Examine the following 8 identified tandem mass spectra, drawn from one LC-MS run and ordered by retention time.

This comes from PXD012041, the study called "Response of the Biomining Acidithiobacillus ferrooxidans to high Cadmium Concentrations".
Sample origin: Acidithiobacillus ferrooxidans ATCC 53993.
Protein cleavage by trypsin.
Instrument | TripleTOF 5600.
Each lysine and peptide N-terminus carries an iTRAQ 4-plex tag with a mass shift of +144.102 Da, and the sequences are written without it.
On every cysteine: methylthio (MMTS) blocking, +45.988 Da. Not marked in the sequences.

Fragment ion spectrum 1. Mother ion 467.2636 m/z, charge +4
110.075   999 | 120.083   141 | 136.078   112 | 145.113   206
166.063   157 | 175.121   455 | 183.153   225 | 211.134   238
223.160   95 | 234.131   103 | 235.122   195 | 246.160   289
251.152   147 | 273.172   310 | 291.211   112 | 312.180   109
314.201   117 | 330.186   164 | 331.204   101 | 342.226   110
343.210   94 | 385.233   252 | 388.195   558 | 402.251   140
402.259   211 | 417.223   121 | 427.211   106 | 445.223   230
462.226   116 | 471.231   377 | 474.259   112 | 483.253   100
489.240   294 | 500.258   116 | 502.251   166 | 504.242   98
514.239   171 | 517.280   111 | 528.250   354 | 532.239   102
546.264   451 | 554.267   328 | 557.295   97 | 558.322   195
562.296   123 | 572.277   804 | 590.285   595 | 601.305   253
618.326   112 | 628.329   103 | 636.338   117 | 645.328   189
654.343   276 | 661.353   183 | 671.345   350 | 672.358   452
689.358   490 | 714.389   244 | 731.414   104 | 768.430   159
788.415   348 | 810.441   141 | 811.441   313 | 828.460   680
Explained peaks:
175.121 → y1 +R
402.259 → y3 +AR
517.280 → y4 +D
618.326 → y5 +T
731.414 → y6 +L
828.460 → y7 +P
273.172 → b1 +Q
388.195 → b2 +D
489.240 → b3 +T
590.285 → b4 +T
689.358 → b5 +V
788.415 → b6 +V
385.233 → y3-NH3
500.258 → y4-NH3
601.305 → y5-NH3
714.389 → y6-NH3
811.441 → y7-NH3
474.259 → y8-H2O²⁺
471.231 → b3-H2O
572.277 → b4-H2O
671.345 → b5-H2O
562.296 → a4
Leading candidate: QDTTVVIHPLTDARR - 99%
PTMs: only the fixed ones | Bond coverage: 12 of 14

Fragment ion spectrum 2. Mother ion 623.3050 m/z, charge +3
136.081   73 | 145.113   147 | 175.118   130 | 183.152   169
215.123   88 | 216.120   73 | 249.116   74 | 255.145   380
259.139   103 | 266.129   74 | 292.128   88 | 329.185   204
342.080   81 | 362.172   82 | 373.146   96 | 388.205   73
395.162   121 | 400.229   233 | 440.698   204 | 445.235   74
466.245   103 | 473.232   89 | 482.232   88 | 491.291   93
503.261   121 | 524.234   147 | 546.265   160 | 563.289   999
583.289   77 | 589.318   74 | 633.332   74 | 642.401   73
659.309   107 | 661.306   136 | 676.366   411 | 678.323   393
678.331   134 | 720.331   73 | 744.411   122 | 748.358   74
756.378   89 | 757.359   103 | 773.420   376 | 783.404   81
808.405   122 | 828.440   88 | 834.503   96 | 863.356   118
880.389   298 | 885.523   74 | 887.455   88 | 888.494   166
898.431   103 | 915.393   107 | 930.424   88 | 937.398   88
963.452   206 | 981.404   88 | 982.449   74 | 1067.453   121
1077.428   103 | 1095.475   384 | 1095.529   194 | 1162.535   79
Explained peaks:
175.118 → y1 +R
400.229 → y4 +GAP
563.289 → y5 +Y
676.366 → y6 +I
773.420 → y7 +P
678.331 → b4
880.389 → b6 +SD
440.698 → b6²⁺
1095.475 → b8 +TN
255.145 → y2-NH3
546.265 → y5-NH3
661.306 → b4-NH3
863.356 → b6-NH3
292.128 → int. YGA
Leading candidate: RFDDSDTNPIYGAPR - 99%
PTMs: only the fixed ones | Bond coverage: 7 of 14

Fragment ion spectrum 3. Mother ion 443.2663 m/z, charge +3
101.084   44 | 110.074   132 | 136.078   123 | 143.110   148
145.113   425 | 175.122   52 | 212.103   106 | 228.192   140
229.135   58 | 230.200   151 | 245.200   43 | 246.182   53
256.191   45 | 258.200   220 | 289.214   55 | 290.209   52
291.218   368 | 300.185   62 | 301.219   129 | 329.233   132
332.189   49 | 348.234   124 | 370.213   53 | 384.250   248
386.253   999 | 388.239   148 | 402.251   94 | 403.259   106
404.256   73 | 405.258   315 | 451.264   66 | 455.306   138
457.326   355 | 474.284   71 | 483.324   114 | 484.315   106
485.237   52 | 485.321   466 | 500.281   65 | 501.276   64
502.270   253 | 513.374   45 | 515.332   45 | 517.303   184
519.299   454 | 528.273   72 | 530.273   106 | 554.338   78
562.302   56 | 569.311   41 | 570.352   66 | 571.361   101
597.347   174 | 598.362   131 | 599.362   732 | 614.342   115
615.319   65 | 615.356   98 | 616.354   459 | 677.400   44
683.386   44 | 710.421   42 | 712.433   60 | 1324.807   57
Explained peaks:
291.218 → y1 +K
405.258 → y2 +N
519.299 → y3 +N
616.354 → y4 +P
500.281 → y8²⁺
329.233 → b2 +IA
386.253 → b3 +G
485.321 → b4 +V
599.362 → b5 +N
712.433 → b6 +I
388.239 → y2-NH3
502.270 → y3-NH3
230.200 → a1
457.326 → a4
212.103 → int. PN
Leading candidate: IAGVNIPNNK - 99%
PTMs: only the fixed ones | Bond coverage: 8 of 9

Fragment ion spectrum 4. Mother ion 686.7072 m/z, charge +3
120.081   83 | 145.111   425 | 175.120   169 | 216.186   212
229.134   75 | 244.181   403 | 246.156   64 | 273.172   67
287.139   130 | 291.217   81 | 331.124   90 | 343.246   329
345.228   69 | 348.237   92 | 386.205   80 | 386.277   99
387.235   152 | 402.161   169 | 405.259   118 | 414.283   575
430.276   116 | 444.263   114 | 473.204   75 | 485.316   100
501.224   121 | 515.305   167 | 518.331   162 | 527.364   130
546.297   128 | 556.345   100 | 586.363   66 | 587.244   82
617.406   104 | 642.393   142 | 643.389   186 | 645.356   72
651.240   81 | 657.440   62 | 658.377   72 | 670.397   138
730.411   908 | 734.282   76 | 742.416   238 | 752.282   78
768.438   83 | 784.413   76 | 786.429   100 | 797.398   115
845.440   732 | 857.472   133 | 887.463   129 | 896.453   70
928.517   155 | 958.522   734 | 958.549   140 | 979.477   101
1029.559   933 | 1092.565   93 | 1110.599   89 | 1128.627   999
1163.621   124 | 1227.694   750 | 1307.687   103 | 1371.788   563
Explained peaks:
175.120 → y1 +R
246.156 → y2 +A
430.276 → y4 +AL
658.377 → y6 +LD
887.463 → y9 +GGD
387.235 → b4²⁺
958.549 → b6 +AN
515.305 → b7²⁺ +A
229.134 → y2-NH3
1029.559 → parent²⁺
Leading candidate: LQKDANAAAGGDLDALAR - 90%
PTMs: only the fixed ones | Bond coverage: 8 of 17

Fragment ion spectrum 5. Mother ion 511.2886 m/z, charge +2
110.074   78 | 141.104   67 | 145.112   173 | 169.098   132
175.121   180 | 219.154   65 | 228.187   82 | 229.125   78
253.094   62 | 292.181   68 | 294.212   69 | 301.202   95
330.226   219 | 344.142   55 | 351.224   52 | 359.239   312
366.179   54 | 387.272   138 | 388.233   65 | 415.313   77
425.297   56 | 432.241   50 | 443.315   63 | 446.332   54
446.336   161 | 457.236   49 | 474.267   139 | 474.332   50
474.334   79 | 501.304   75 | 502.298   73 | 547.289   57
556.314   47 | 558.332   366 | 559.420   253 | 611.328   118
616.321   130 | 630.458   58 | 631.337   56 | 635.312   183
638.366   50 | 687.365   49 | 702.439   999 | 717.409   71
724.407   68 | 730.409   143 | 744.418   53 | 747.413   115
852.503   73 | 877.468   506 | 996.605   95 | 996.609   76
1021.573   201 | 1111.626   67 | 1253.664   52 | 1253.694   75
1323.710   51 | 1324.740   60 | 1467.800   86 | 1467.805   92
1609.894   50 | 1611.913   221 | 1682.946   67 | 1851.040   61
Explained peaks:
175.121 → y1 +R
387.272 → y3 +LV
502.298 → y4 +D
631.337 → y5 +E
730.409 → y6 +V
292.181 → b1 +F
635.312 → b4 +VED
1021.573 → parent
Leading candidate: FVEDLVR - 90%
PTMs: only the fixed ones | Bond coverage: 5 of 6

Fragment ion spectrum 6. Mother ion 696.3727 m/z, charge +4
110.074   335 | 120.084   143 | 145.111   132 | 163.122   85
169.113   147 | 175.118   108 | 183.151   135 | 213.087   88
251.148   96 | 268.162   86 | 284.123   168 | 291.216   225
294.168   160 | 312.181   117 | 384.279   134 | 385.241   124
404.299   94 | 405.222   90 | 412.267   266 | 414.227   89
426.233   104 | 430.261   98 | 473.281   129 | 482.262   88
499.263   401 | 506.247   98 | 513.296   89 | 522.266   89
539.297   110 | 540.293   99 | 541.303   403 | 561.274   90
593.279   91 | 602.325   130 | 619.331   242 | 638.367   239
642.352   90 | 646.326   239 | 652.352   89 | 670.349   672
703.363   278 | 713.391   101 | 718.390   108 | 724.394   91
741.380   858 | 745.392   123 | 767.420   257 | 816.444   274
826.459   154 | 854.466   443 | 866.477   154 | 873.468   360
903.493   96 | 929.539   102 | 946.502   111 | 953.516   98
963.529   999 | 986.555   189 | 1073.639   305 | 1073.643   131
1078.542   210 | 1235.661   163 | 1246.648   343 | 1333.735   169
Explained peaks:
175.118 → y1 +R
539.297 → y5
638.367 → y6 +V
767.420 → y7 +E
866.477 → y8 +V
963.529 → y9 +P
482.262 → y9²⁺
1078.542 → y10 +D
1246.648 → y12 +PA
412.267 → b3 +GPI
541.303 → b4 +E
670.349 → b5 +E
741.380 → b6 +A
854.466 → b7 +L
953.516 → b8 +V
522.266 → y5-NH3
946.502 → y9-NH3
652.352 → b5-H2O
384.279 → a3
642.352 → a5
713.391 → a6
213.087 → int. DP
284.123 → int. PAD
426.233 → int. PITN
110.074 → immonium H
Leading candidate: GPIEEALVGTPITNPADPVEVGHVAR - 90%
PTMs: only the fixed ones | Bond coverage: 14 of 25

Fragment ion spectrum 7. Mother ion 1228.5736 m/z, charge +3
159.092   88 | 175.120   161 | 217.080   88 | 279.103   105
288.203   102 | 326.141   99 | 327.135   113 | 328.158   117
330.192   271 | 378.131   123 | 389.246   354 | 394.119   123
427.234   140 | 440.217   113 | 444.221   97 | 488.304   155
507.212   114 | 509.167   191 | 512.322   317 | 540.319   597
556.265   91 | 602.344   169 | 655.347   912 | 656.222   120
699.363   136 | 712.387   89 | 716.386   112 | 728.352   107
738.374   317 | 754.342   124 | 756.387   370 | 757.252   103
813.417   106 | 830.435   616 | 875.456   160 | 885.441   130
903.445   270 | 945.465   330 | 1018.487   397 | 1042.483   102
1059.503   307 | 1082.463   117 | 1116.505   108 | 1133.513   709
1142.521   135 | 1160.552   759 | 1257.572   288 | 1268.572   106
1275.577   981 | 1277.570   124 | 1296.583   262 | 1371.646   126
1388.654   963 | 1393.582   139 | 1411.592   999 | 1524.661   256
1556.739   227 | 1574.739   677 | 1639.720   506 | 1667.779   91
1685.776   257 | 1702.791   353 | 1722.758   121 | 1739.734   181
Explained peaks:
175.120 → y1 +R
288.203 → y2 +I
389.246 → y3 +T
716.386 → y6 +NNV
830.435 → y7 +N
945.465 → y8 +D
1059.503 → y9 +N
1160.552 → y10 +T
1275.577 → y11 +D
1388.654 → y12 +L
1574.739 → y13 +W
1702.791 → y14 +Q
427.234 → b4
540.319 → b5 +I
655.347 → b6 +D
756.387 → b7 +T
903.445 → b8 +F
1018.487 → b9 +D
1133.513 → b10 +D
1296.583 → b11 +Y
1411.592 → b12 +D
1524.661 → b13 +L
1639.720 → b14 +D
699.363 → y6-NH3
813.417 → y7-NH3
1042.483 → y9-NH3
1257.572 → y11-H2O
1371.646 → y12-NH3
1556.739 → y13-H2O
1685.776 → y14-NH3
738.374 → b7-H2O
885.441 → b8-H2O
1393.582 → b12-H2O
1722.758 → b15-H2O
512.322 → a5
1268.572 → a11
217.080 → int. DT
328.158 → int. NNV
394.119 → int. DDY
159.092 → immonium W
Leading candidate: AGGPIDTFDDYDLDTQLQWLDTNDNNNVTIR - 99%
PTMs: only the fixed ones | Bond coverage: 23 of 30

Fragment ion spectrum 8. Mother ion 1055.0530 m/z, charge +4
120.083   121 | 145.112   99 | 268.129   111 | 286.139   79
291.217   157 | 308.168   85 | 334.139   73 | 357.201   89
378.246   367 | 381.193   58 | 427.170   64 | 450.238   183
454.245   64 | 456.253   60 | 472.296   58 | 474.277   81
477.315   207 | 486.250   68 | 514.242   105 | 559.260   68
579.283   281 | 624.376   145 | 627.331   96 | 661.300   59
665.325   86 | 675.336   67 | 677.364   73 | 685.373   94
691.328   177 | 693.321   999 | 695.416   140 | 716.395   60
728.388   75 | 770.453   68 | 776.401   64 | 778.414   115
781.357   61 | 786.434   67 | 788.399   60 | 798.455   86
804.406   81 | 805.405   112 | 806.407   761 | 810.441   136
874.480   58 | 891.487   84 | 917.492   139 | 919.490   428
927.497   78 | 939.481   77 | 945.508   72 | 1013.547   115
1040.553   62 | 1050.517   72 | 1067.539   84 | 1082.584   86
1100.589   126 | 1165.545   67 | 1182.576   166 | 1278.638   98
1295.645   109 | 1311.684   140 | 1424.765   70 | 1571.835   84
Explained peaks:
291.217 → y1 +K
378.246 → y2 +S
477.315 → y3 +V
624.376 → y4 +F
695.416 → y5 +A
810.441 → y6 +D
939.481 → y7 +E
1067.539 → y8 +Q
1182.576 → y9 +D
1295.645 → y10 +L
308.168 → b1 +Y
450.238 → b3 +AA
579.283 → b4 +E
693.321 → b5 +N
806.407 → b6 +I
919.490 → b7 +I
1050.517 → y8-NH3
1165.545 → y9-NH3
1278.638 → y10-NH3
788.399 → b6-H2O
778.414 → a6
286.139 → int. PST
474.277 → int. GGKS
514.242 → int. PSTVE
627.331 → int. PSTVEL
120.083 → immonium F
Leading candidate: YAAENIIPSTVELGGKSPNIFFADVLDQEDAFVSK - 90%
PTMs: only the fixed ones | Bond coverage: 16 of 34